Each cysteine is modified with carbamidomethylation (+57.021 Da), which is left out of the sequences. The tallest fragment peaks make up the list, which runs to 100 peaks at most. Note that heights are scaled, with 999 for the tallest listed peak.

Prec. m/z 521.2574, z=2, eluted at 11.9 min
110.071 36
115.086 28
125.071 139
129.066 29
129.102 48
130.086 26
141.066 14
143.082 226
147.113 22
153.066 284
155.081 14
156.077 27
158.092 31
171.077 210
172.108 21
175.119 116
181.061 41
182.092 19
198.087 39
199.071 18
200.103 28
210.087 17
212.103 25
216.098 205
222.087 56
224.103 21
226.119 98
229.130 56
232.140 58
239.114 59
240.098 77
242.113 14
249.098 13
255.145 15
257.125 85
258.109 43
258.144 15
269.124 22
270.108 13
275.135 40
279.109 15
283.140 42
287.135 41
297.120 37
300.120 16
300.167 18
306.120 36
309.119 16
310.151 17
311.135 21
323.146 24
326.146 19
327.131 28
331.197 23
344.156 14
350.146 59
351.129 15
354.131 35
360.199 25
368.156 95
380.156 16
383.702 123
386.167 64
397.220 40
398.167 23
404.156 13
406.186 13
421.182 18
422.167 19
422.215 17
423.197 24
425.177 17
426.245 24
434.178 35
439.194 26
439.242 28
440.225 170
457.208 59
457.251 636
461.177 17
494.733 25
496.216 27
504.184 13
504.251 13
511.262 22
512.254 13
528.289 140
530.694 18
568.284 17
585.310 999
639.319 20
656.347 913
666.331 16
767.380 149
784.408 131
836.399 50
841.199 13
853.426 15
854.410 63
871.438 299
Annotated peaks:
mz,ion
129.066,internal AG
143.082,a2
153.066,b2-18
158.092,y1-17
171.077,b2
172.108,internal QA-28
175.119,y1
198.087,internal SQ-18
200.103,internal QA
216.098,internal SQ
226.119,internal PQ
232.140,y2
240.098,b3-18
257.125,internal QAG
258.109,b3
269.124,internal ASQ-18
283.140,internal PQG
287.135,internal ASQ
344.156,internal SQAG
360.199,y3
368.156,b4-18
386.167,b4
439.194,b5-18
439.242,y4-18
440.225,y4-17
457.208,b5
457.251,y4
496.216,b6-18
511.262,y5-17
512.254,precursor-18(2+)
528.289,y5
568.284,y6-17
585.310,y6
639.319,y7-17
656.347,y7
767.380,y8-17
784.408,y8
853.426,y9-18
854.410,y9-17
871.438,y9
Putative peptide: [+42.0106]-GASQAGAPQGR, 99%
Formula: C41H68N16O16
Theoretical neutral mass: 1040.4999 Da
Share of listed intensity explained: 77%
Observed mass: 1040.500 Da
Order taken from the database: G1-A2

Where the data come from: Sample: Homo sapiens. Conditions of this sample: clinical group: histologically normal; time: adult; material: testis; extract: SDS-PAGE gel protein fractionation; method: gel fractionation, LTQ Orbitrap Elite; fraction: 09. Peptides were generated by digestion with trypsin. Fragmented by HCD.